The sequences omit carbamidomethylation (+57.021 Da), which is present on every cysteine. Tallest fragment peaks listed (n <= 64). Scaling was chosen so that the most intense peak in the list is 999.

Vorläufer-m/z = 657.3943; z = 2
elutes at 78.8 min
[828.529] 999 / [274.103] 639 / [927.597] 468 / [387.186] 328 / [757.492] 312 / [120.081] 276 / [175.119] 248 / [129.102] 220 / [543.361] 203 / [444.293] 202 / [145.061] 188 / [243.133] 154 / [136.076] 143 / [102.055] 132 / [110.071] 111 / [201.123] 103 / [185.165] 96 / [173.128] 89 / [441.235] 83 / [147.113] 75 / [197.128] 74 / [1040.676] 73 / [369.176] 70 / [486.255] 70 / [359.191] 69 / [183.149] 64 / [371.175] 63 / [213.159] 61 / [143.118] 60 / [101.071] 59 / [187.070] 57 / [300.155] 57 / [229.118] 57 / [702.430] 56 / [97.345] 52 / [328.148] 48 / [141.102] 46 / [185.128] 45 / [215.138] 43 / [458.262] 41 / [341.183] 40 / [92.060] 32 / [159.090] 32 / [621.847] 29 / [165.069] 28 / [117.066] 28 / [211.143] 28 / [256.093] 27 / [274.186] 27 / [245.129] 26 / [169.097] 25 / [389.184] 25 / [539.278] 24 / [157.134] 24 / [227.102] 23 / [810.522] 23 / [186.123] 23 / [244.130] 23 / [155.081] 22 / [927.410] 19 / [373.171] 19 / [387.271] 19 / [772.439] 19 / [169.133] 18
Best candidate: SGELVATLVGLVR (99%)
Modified residues: none
Molecular formula: C58H104N16O18
Bonds covered: 10 of 12
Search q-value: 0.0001
Observed mass: 1312.774 Da
Order not shown by the fragments: S1-G2, T7-L8
Marked peaks: {"175.119": "y1", "274.186": "y2", "387.271": "y3", "444.293": "y4", "543.361": "y5", "757.492": "y7", "828.529": "y8", "927.597": "y9", "1040.676": "y10", "145.061": "b2", "274.103": "b3", "387.186": "b4", "486.255": "b5", "810.522": "y8-18", "256.093": "b3-18", "369.176": "b4-18", "539.278": "b6-18", "117.066": "a2", "359.191": "a4", "458.262": "a5", "185.165": "LV-28 internal", "187.070": "GE internal", "197.128": "TL-18 internal", "213.159": "LV internal", "215.138": "TL internal", "243.133": "EL internal", "300.155": "GEL internal", "102.055": "imm(E)"}

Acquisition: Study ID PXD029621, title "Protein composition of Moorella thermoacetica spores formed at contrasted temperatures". Biological source: Moorella thermoacetica ATCC 39073. Sample details: strain: ATCC 39073; material: spores; treatment: sporulation at 55 °C; medium: meat liver agar; extract: total spore protein extract. Proteins were digested with trypsin. MS/MS on Exactive Plus, fragmentation by HCD.